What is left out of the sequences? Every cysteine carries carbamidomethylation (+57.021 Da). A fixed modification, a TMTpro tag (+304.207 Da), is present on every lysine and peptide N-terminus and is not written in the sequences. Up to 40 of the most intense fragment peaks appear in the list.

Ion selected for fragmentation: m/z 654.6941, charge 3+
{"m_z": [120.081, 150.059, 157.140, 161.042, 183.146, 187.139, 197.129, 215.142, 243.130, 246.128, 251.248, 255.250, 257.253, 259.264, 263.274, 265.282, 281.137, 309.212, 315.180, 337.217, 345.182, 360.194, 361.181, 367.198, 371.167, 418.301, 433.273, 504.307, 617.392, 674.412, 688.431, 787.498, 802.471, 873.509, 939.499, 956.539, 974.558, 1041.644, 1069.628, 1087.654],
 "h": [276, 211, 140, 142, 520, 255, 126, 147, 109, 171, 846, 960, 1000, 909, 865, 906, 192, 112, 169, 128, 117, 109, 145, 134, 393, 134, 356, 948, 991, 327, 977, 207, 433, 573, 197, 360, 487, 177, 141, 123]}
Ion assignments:
* 150.059 = y1
* 360.194 = y3
* 433.273 = b1
* 504.307 = b2
* 617.392 = b3
* 688.431 = b4
* 802.471 = b5
* 873.509 = b6
* 974.558 = b7
* 956.539 = b7-18
* 1069.628 = b8-18
Peptide call: QALANATLCIIEPIM
Probability correct: 0.99
Other possibilities: none
Elemental formula: C80[13C]7H149N19[15N]2O25S2
Monoisotopic mass: 1961.0650 Da
Precursor mass error: -2.3 ppm
Matched intensity: 36%
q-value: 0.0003
Cleavage: one end was not made by the enzyme
Order taken from the database: L8-E12, P13-I14

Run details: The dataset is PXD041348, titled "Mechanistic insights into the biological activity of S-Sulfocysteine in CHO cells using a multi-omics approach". Sample source (organism): Cricetulus griseus. The sample: run type: fraction series; strain: CHO-K1 GS; material: cells; extract: tryptic peptides, high pH reversed-phase fraction; fraction: fraction 3. Proteolytic enzyme: trypsin. Acquired on timsTOF Pro.